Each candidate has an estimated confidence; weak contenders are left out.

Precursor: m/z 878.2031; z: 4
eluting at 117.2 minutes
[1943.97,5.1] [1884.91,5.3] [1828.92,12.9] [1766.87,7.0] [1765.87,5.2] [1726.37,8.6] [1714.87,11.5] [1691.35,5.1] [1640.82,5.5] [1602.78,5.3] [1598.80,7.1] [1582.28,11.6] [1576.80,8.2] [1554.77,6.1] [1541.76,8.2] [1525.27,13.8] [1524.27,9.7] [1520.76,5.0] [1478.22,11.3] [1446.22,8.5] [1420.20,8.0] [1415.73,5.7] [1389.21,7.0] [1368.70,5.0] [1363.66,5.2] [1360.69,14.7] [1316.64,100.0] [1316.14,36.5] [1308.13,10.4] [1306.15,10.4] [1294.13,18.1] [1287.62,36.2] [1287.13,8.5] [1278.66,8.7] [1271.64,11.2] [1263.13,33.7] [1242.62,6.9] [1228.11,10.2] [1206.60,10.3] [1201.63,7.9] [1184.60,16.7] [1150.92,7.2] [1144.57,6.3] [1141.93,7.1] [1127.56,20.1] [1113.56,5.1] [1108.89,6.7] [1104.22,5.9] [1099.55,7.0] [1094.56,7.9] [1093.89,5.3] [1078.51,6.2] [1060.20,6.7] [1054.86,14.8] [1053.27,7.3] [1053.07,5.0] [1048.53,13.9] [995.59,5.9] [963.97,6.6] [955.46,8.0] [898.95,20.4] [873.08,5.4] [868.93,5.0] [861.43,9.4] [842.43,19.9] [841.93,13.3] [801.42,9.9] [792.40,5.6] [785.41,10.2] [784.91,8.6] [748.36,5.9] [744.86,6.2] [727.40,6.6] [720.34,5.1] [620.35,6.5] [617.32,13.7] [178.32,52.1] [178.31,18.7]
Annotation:
727.40: z13²⁺
841.93: z15²⁺
898.95: z16²⁺
1048.53: z19²⁺
1278.66: z23²⁺
1446.22: z26²⁺
1524.27: z27²⁺
1054.86: z28³⁺
784.91: b14²⁺
1060.20: b28³⁺
620.35: c5
792.40: c7
955.46: c8
1415.73: c12
1714.87: c15
1828.92: c16
1206.60: c21²⁺
1306.15: c23²⁺
1363.66: c24²⁺
1420.20: c25²⁺
1541.76: c27²⁺
1127.56: c30³⁺
785.41: b14²⁺ isotope
842.43: z15²⁺ isotope
Putative IDs:
* LAFDRDGYLFVTLGENNDRPTAQDLDKLQGK (90%)
Mods: none
Molecular formula: C154H241N43O51
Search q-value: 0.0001
Neutral mass: 3508.783 Da

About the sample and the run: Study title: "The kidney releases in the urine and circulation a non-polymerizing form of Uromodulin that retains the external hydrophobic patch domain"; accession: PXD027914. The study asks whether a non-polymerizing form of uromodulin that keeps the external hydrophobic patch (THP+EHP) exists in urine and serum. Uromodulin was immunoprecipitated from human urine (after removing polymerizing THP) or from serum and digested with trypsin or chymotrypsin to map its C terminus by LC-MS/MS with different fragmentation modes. The sample: organism: Homo sapiens; method: Orbitrap Fusion Lumos, trypsin digest, EThcD. Proteolysis was carried out with trypsin. For these spectra the fragmentation method was EThcD.